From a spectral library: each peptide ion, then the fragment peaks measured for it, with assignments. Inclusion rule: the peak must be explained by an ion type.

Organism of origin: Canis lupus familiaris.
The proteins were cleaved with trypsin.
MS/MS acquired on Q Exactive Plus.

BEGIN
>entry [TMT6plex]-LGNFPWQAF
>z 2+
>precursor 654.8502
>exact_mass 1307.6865
101.071 = 158 "imm(Q)",
120.081 = 866 "imm(F)",
159.092 = 76 "imm(W)",
166.086 = 374 "y(1)",
172.108 = 57 "QA-CO internal",
200.103 = 68 "QA internal",
230.170 = 140 "whole tag",
237.123 = 100 "y(2)",
256.144 = 208 "PW-CO internal",
284.139 = 243 "PW internal",
315.144 = 63 "WQ internal",
315.261 = 49 "a(1)",
343.254 = 100 "b(1)",
347.172 = 79 "y(3)-H2O",
365.181 = 18 "y(3)",
400.275 = 70 "b(2)",
412.198 = 157 "PWQ internal",
483.233 = 20 "PWQA internal",
486.323 = 102 "a(3)",
514.319 = 691 "b(3)",
633.392 = 522 "a(4)",
644.361 = 23 "b(4)-NH3",
661.386 = 999 "b(4)",
758.443 = 49 "b(5)",
916.525 = 126 "a(6)",
944.519 = 134 "b(6)",
1072.583 = 42 "b(7)"
END
Confidence in the match: 99%

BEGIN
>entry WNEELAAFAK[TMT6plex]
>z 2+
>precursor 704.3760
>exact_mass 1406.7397
102.055 = 100 "imm(E)",
120.081 = 542 "imm(F)",
159.092 = 682 "imm(W)",
230.170 = 999 "whole tag",
284.103 = 294 "b(2)-NH3",
301.130 = 183 "b(2)",
372.175 = 52 "EEL internal",
373.135 = 146 "NEE internal",
376.276 = 580 "y(1)",
413.146 = 105 "b(3)-NH3",
430.170 = 88 "b(3)",
447.313 = 438 "y(2)",
542.187 = 96 "b(4)-NH3",
594.381 = 417 "y(3)",
665.418 = 447 "y(4)",
736.456 = 450 "y(5)",
849.540 = 176 "y(6)",
1107.632 = 68 "y(8)"
END
Confidence in the match: 99%

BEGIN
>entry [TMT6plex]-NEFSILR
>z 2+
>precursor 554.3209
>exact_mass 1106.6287
102.055 = 76 "imm(E)",
112.087 = 113 "imm(R-NH3)",
120.081 = 999 "imm(F)",
158.092 = 210 "y(1)-NH3",
175.119 = 924 "y(1)",
230.170 = 694 "whole tag",
271.176 = 165 "y(2)-NH3",
344.212 = 109 "b(1)",
445.261 = 57 "a(2)",
473.254 = 161 "b(2)",
488.319 = 81 "y(4)",
545.807 = 79 "precursor-NH3^2",
620.320 = 144 "b(3)",
635.388 = 107 "y(5)",
689.345 = 147 "b(4)-H2O",
707.354 = 376 "b(4)",
792.446 = 82 "a(5)",
820.441 = 161 "b(5)",
933.518 = 81 "b(6)"
END
Confidence in the match: 99%

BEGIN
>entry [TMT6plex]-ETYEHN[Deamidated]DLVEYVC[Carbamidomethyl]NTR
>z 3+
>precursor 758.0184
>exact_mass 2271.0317
102.055 = 91 "imm(E)",
110.072 = 999 "imm(H)",
133.043 = 58 "imm(C(cam))",
136.076 = 171 "imm(Y)",
158.093 = 45 "y(1)-NH3",
175.119 = 185 "y(1)",
229.118 = 46 "DL internal",
230.170 = 517 "whole tag",
253.093 = 79 "HN[Deamidated] internal",
331.218 = 97 "a(1)",
359.214 = 85 "b(1)",
368.120 = 50 "HN[Deamidated]D internal",
445.216 = 202 "b(5)^2",
460.260 = 105 "b(2)",
502.730 = 125 "b(6)^2",
550.238 = 87 "y(4)",
560.244 = 593 "b(7)^2",
595.329 = 42 "a(3)",
616.785 = 162 "b(8)^2",
623.323 = 144 "b(3)",
649.308 = 62 "y(5)",
724.373 = 87 "a(4)",
730.839 = 74 "b(10)^2",
752.365 = 476 "b(4)",
812.366 = 199 "y(6)",
889.420 = 62 "b(5)",
941.411 = 240 "y(7)",
1040.482 = 155 "y(8)",
1153.568 = 90 "y(9)",
1268.598 = 75 "y(10)",
1383.620 = 99 "y(11)"
END
Confidence in the match: 99%